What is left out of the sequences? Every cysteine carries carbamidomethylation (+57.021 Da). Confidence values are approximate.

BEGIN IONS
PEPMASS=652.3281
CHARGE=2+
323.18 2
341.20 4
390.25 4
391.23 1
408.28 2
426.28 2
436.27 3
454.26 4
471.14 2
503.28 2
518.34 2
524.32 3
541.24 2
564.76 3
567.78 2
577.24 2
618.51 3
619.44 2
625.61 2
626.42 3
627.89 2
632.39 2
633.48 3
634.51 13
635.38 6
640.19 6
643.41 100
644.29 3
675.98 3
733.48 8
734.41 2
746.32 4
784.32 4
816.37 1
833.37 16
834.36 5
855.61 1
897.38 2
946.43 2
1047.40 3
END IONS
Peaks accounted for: [(390.25, "y3"), (503.28, "y4"), (632.39, "y5"), (746.32, "y6"), (833.37, "y7"), (1047.40, "y9"), (524.32, "y9^2+"), (341.20, "b3-NH3"), (454.26, "b4-NH3"), (784.32, "b7-NH3"), (897.38, "b8-NH3"), (643.41, "precursor-H2O^2+"), (391.23, "y3 isotope"), (834.36, "y7 isotope")]
Putative IDs:
1. QQTLSNEINEK (99%)
Elemental formula: C53H90N16O22
Precursor error: +0.1 ppm
Share of listed intensity explained: 66%
Cleavages seen: 6 of 10
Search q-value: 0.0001
Precursor neutral mass: 1302.642 Da
Residues whose order the peaks leave open: T3-L4, N9-K11

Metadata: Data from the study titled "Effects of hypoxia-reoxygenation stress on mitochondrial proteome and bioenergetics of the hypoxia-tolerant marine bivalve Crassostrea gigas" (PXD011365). Sampled organism(s): Magallana gigas. Proteolysis: trypsin. Fragment tolerance: 0.5 m/z.